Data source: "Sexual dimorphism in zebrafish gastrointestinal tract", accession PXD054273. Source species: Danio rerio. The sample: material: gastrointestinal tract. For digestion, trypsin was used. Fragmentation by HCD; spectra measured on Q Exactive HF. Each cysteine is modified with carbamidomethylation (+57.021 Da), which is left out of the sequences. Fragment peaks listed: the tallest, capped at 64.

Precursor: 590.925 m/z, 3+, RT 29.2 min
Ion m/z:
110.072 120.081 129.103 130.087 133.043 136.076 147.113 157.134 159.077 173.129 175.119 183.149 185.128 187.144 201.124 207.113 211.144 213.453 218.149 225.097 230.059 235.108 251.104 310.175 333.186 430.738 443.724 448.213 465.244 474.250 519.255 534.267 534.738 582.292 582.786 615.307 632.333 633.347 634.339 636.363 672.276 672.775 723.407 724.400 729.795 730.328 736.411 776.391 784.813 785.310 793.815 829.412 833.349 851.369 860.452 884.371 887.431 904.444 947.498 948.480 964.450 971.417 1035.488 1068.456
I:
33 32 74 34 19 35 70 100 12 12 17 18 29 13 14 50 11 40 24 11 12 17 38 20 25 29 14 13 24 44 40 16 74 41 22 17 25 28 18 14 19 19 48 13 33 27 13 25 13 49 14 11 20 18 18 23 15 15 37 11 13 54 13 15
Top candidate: ALQDCGCHVDGTFYK [almost certain, 99%]
PTMs: only the fixed ones; Molecular formula: C75H111N21O25S2; Monoisotopic mass: 1769.7501 Da; Share of listed intensity explained: 38%; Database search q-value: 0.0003; Protein match: IgGFc-binding protein (si:dkey-65b12.6, A0A8M6YYG1)
Fragment assignments: [(110.072, "Imm-H"), (120.081, "Imm-F"), (129.103, "y1-H2O"), (130.087, "y1-NH3"), (133.043, "Imm-C(cam)"), (136.076, "Imm-Y"), (147.113, "y1"), (157.134, "a2"), (185.128, "b2"), (310.175, "y2"), (615.307, "y5"), (672.276, "y11++"), (672.775, "y11++ iso1"), (729.795, "y12++"), (730.328, "y6"), (784.813, "y13-H2O++"), (785.310, "y13-NH3++"), (793.815, "y13++"), (829.412, "y7")]